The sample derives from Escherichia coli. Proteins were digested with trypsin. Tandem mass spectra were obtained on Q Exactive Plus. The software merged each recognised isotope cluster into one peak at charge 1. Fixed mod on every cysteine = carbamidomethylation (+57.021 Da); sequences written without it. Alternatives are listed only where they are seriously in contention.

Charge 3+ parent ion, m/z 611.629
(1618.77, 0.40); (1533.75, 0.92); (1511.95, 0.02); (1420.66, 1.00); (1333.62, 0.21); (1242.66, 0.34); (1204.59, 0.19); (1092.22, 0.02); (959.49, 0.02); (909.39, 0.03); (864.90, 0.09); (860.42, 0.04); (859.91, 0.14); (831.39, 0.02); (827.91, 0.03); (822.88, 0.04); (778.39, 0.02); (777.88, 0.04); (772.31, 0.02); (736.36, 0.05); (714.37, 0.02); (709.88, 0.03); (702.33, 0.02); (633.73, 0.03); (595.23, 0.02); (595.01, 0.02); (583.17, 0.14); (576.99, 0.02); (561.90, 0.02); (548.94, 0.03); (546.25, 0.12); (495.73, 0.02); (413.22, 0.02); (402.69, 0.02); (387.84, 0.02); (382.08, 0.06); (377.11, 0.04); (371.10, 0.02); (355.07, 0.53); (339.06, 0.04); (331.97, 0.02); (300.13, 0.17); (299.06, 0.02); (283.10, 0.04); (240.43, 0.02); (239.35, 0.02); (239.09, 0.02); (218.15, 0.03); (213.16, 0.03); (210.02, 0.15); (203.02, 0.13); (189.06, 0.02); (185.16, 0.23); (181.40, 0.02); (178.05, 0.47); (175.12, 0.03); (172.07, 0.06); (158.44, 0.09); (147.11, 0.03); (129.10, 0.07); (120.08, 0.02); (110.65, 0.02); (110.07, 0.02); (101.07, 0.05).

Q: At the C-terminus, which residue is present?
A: Arginine (R).

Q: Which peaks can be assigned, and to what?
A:
* 175.12 = y1+
* 402.69 = y7++
* 495.73 = y9++
* 546.25 = y10++
* 1204.59 = y11+
* 1333.62 = y12+
* 1420.66 = y13+
* 1533.75 = y14+
* 859.91 = y16++
* 172.07 = b2+
* 300.13 = b3+
* 702.33 = y13-NH3++
* 822.88 = y15-NH3++
* 283.10 = b3-NH3+
* 101.07 = imm(Q)

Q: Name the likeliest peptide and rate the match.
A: NGQLSELTGEERDAASR [very strong]

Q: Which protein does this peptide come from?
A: ABC transporter ATP-binding/permease protein YojI (yojI, P33941), residues 524 to 540.

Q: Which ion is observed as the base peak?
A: The ion y13+ accounts for m/z 1420.66: the last 13 residues (SELTGEERDAASR), charge 1+.

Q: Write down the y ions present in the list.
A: y1, y7, y9, y10, y11, y12, y13, y14 and y16.

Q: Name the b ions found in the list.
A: b2 and b3.